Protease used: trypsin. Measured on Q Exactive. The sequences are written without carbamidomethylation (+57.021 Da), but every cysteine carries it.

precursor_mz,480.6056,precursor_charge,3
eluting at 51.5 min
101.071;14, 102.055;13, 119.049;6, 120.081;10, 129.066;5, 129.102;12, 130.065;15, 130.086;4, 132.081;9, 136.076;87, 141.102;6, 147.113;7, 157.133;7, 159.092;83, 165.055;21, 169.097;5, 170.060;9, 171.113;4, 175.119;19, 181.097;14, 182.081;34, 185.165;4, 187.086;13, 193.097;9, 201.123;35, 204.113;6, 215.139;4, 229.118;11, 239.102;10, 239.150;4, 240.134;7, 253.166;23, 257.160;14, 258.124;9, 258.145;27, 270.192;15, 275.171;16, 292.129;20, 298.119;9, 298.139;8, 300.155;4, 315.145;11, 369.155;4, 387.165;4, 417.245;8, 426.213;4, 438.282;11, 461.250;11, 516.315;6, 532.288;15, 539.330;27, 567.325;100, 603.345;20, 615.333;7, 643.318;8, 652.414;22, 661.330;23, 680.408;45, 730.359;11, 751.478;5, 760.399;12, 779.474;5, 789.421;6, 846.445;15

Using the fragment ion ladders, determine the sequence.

From precursor m/z 480.6056 and charge 3+, the neutral mass comes to 1438.795 Da.

The y-ion series, read from the C-terminus, with a start of 19.018 (water plus a proton):
y1 147.113: +128.095 = K
y2 275.171: +128.058 = Q
y3 461.250: +186.079 = W
y4 532.288: +71.038 = A
y5 661.330: +129.042 = E
y6 760.399: +99.069 = V
Step from the final y ion to the whole peptide (MH+): 679.40 = an open gap

b series from the N-terminal end, starting value H+ (1.007):
b2 270.192: +269.185 = possibly L/I + R (order not shown)
b4 438.282: +168.090 = possibly A + P (order not shown)
b5 567.325: +129.043 = E
b6 680.408: +113.083 = L/I
b7 779.474: +99.066 = V

The steps fix (269.185 Da)(168.090 Da)ELVEAWQK, where a mass stands for residues that they leave open. Mass does not tell L from I, so L stands for either.

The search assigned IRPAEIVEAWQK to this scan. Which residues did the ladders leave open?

IR accounts for the 269.185 gap (calc. 269.185).
PA accounts for the 168.090 gap (calc. 168.090).
Total: 1438.793 Da calculated, 1438.795 Da from the precursor.

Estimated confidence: 99%
Fragment ions:
mz,ion
101.07,imm. Q
102.06,imm. E
129.10,y1-H2O
130.09,y1-NH3
141.10,int. PA-CO
147.11,y1
159.09,imm. W
169.10,int. PA
175.12,b3-H2O++
201.12,int. VE-CO
229.12,int. VE
253.17,b2-NH3
257.16,y2-H2O
258.12,int. AW
258.15,y2-NH3
270.19,b2
275.17,y2
298.14,int. PAE
300.16,int. VEA
315.15,int. WQ
369.16,int. EAW-H2O
387.17,int. EAW
438.28,b4
461.25,y3
532.29,y4
539.33,a5
567.33,b5
643.32,y5-H2O
652.41,a6
661.33,y5
680.41,b6
751.48,a7
760.40,y6
779.47,b7